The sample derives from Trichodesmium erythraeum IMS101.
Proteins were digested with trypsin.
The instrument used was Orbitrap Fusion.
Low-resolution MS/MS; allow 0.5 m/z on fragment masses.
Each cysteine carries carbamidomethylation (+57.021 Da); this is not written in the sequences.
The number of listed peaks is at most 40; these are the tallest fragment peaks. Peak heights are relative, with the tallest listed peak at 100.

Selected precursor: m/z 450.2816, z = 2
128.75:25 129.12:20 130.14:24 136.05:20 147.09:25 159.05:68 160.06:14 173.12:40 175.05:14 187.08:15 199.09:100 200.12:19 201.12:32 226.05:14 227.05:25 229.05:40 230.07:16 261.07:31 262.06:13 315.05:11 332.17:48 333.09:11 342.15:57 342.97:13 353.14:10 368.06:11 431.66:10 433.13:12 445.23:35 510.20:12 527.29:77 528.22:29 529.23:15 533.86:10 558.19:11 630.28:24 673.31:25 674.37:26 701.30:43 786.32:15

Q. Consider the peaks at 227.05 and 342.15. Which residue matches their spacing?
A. The spacing comes out at 115.10. That corresponds to aspartate (D), residue mass 115.03.

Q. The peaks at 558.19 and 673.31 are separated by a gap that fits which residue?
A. The separation is 115.12, consistent with aspartate (D) at residue mass 115.03.

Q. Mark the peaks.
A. 147.09 (y1 +K) | 261.07 (y2 +N) | 332.17 (y3 +A) | 445.23 (y4 +I) | 558.19 (y5 +L) | 673.31 (y6 +D) | 786.32 (y7 +I) | 227.05 (b2 +II) | 342.15 (b3 +D) | 129.12 (y1-H2O) | 199.09 (a2)

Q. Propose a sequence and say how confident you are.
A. IIDLIANK
Reliability: firm
Alternative assignments: none

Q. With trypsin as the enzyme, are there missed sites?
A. None.

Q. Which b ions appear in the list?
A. b2 and b3.

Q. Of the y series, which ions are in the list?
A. y1, y2, y3, y4, y5, y6 and y7.